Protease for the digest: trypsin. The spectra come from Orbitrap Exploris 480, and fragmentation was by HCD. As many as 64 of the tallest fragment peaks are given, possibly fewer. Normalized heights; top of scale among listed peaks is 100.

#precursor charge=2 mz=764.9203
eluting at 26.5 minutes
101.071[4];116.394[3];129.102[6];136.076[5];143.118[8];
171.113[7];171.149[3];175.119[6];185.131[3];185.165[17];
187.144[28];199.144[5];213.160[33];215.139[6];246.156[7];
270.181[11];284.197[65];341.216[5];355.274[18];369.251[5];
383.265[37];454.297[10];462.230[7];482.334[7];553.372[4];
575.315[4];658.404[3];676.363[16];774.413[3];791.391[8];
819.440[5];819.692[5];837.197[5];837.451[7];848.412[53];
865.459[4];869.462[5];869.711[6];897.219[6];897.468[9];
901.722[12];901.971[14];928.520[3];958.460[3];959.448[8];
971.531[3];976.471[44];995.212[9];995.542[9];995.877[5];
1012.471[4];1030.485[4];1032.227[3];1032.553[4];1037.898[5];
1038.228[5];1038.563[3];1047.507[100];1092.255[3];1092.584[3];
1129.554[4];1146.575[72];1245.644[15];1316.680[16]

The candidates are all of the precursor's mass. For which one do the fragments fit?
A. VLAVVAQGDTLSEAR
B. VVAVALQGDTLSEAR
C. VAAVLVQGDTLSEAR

A

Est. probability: 0.99
Annotated peaks: immonium Q = 101.071; int. AV-28 = 143.118; int. AV = 171.113; int. VV-28 = 171.149; y1 = 175.119; a2 = 185.165; int. TL-28 = 187.144; int. VV = 199.144; b2 = 213.160; int. TL = 215.139; y2 = 246.156; int. AVV = 270.181; b3 = 284.197; int. AVVA = 341.216; b4 = 383.265; y4 = 462.230; b5 = 482.334; b6 = 553.372; y5 = 575.315; y6 = 676.363; y7 = 791.391; y8 = 848.412; y9-18 = 958.460; y9-17 = 959.448; y9 = 976.471; y10-17 = 1030.485; y10 = 1047.507; y11-17 = 1129.554; y11 = 1146.575; y12 = 1245.644; y13 = 1316.680